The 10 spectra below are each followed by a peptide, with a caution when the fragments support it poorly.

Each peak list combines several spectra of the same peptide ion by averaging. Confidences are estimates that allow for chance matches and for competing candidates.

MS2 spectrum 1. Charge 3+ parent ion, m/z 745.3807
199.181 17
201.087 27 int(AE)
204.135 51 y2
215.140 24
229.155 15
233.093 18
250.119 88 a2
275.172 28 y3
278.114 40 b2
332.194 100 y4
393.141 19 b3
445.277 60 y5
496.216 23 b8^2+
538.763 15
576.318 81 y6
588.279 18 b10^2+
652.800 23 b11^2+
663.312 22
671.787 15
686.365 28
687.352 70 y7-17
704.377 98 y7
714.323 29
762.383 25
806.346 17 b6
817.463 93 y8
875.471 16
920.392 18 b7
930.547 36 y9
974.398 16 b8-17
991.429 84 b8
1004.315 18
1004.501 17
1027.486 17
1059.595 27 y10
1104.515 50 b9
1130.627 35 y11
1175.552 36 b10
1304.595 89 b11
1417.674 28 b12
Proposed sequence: NYDIYHNALAELIQMLGAGK
Confidence in the match: 99%
Elemental formula: C100H156N26O30S | Share of listed intensity explained: 82% | Backbone bonds with an ion: 15 of 19

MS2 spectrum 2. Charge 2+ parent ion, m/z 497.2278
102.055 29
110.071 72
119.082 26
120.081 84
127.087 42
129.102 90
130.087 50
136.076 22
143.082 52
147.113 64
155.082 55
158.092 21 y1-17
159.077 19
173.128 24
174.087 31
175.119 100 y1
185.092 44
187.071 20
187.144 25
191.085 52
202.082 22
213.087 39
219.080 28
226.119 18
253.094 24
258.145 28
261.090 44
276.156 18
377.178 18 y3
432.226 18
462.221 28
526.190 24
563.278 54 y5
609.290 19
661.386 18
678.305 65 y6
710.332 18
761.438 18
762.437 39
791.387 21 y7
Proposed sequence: N(+0.98)SLDSVSDR
Confidence in the match: 99%
Elemental formula: C38H64N12O19 | Share of listed intensity explained: 19% | Backbone bonds with an ion: 5 of 8

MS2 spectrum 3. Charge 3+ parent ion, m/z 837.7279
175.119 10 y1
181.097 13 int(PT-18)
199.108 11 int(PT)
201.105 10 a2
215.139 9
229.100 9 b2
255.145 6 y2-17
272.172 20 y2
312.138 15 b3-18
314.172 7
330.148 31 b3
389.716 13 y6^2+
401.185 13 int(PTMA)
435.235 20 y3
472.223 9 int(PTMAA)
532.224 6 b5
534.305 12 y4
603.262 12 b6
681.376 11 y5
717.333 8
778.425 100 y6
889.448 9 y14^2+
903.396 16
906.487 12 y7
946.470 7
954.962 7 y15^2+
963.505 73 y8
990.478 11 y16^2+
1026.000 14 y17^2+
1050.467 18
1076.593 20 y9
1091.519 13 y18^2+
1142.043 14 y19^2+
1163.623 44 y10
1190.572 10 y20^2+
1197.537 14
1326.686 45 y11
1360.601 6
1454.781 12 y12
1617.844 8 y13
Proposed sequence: MPTMAAMC(+57.02)YKYSIGQPFVYPR
Confidence in the match: 99%
Elemental formula: C114H171N27O29S4 | Share of listed intensity explained: 88% | Backbone bonds with an ion: 20 of 20

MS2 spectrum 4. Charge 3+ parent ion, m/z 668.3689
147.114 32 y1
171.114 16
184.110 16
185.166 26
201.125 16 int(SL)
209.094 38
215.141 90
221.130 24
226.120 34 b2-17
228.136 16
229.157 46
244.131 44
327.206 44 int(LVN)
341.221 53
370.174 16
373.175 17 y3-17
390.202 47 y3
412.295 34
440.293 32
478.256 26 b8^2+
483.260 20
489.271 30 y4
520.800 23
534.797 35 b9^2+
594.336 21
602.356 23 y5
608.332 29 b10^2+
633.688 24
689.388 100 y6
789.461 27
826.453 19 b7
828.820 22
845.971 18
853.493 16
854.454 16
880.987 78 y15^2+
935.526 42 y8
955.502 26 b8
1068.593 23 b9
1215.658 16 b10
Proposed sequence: NKANRLEELFVSLVNEK
Confidence in the match: 99%
Elemental formula: C88H147N25O28 | Share of listed intensity explained: 50% | Backbone bonds with an ion: 10 of 16

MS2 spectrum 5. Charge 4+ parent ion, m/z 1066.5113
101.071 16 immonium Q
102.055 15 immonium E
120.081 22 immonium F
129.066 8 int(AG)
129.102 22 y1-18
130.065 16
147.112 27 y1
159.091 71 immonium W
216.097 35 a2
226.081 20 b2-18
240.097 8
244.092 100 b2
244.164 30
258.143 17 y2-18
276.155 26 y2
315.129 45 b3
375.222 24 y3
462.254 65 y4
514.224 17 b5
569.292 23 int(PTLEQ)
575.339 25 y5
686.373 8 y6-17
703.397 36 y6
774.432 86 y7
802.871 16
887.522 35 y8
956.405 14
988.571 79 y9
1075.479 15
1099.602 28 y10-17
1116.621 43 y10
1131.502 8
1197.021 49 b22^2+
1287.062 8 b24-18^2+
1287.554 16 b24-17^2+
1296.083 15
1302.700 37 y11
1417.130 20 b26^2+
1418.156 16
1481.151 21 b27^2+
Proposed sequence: NEAQAGDVVLFHGC(+57.02)C(+57.02)HNPTGIDPTLEQWQTLAQLSVEK
Confidence in the match: 90%
Elemental formula: C184H284N52O61S2 | Share of listed intensity explained: 88% | Backbone bonds with an ion: 16 of 37

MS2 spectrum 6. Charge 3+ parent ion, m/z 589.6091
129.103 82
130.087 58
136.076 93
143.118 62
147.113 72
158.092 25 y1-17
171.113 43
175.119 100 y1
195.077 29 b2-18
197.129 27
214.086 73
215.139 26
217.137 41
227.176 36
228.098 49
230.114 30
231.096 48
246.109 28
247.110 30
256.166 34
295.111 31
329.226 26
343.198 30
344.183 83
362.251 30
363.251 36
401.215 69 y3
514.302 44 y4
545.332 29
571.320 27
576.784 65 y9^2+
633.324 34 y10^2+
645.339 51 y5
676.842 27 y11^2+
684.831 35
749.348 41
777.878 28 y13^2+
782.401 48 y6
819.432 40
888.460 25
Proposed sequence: N(+0.98)PDSSLNQQHMLPER
Confidence in the match: 99%
Elemental formula: C72H115N23O27S | Share of listed intensity explained: 29% | Backbone bonds with an ion: 9 of 14

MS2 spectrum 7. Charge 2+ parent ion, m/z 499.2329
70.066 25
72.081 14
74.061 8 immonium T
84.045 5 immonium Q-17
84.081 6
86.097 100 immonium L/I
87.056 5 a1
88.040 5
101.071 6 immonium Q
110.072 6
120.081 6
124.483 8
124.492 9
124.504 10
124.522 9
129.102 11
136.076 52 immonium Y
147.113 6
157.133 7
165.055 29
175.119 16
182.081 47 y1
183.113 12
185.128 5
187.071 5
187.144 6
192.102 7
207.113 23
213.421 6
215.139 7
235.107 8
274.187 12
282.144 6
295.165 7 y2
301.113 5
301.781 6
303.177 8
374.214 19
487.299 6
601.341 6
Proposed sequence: NGSQSGATLY
Confidence in the match: 60%

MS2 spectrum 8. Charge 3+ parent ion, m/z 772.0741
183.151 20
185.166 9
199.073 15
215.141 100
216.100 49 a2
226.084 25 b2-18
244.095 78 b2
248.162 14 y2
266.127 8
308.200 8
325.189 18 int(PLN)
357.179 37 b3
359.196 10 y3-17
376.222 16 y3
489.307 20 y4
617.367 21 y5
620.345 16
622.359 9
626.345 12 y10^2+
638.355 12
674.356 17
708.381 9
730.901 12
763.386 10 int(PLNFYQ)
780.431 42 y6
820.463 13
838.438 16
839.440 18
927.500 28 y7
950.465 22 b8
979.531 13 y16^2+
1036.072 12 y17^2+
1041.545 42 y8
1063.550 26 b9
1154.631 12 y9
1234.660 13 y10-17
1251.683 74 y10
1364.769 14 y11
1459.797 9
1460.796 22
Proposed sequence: NELSSYKQLPLNFYQIQTK
Confidence in the match: 99%
Elemental formula: C106H164N26O32 | Share of listed intensity explained: 66% | Backbone bonds with an ion: 12 of 18

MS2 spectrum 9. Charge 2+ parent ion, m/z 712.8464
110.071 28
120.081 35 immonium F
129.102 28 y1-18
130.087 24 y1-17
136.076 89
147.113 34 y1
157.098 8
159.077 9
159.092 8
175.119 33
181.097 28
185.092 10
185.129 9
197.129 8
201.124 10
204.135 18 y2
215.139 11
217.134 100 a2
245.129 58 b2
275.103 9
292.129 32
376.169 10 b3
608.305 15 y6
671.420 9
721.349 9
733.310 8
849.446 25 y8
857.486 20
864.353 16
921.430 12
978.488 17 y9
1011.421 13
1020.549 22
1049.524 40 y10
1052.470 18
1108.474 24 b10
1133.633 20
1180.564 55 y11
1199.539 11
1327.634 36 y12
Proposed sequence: PFMAELQPGDLGK and a sodium ion in place of a proton (+21.982 Da), position not fixed by the fragments
Confidence in the match: 99%

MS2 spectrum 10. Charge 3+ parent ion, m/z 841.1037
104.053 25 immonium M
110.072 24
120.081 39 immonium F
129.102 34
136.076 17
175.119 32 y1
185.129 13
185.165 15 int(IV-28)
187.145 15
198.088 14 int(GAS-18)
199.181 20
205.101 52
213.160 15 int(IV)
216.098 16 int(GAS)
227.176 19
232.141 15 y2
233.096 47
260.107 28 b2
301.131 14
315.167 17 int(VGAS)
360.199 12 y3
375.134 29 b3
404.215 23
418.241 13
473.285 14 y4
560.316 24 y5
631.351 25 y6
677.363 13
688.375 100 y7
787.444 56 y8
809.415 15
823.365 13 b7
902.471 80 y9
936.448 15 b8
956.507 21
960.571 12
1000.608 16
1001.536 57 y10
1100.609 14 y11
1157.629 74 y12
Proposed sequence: MQDLTSFIVN(+0.98)TLGVVDVGASLQGR
Confidence in the match: 99%
Elemental formula: C109H181N29O37S | Share of listed intensity explained: 66% | Backbone bonds with an ion: 16 of 23

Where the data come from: The sample analysed here came from Escherichia coli. Fragmentation type: HCD.